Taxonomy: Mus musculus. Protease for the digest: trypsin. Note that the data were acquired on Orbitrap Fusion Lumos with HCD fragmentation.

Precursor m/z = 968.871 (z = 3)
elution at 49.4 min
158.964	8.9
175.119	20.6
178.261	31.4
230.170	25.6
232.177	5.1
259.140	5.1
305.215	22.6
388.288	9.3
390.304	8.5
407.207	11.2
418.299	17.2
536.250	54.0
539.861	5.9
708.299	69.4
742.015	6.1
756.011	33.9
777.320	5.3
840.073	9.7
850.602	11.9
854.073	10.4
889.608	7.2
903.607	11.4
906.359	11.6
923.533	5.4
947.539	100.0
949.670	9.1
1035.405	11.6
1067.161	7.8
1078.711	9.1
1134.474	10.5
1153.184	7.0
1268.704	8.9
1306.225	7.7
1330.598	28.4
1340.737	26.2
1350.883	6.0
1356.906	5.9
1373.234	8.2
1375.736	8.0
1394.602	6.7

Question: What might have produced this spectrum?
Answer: (+304.21)-IK(+304.21)VEK(+304.21)PVVEM(+15.99)DGDEMTR
Assignment confidence: confident, 99%

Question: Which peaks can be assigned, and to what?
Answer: 175.119 is y1; 259.140 is y2-NH3; 305.215 is tag ion; 390.304 is a1; 407.207 is y3; 418.299 is b1; 536.250 is y4; 539.861 is b4^2+; 708.299 is y6; 756.011 is b5^2+; 850.602 is b2; 854.073 is b7^2+; 903.607 is b8^2+; 906.359 is y8-CH4SO; 947.539 is precursor-CH4SO^3+; 949.670 is b3; 1035.405 is y9-CH4SO; 1078.711 is b4; 1134.474 is y10-CH4SO; 1306.225 is b15-H2O^2+; 1330.598 is y12-CH4SO; 1394.602 is y12

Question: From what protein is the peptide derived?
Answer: Isocitrate dehydrogenase [NADP], mitochondrial (Idh2, P54071), residues 44 to 60.

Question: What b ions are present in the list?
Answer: b1, b2, b3, b4, b5, b7 and b8.

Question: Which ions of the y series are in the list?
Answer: y1, y3, y4, y6 and y12.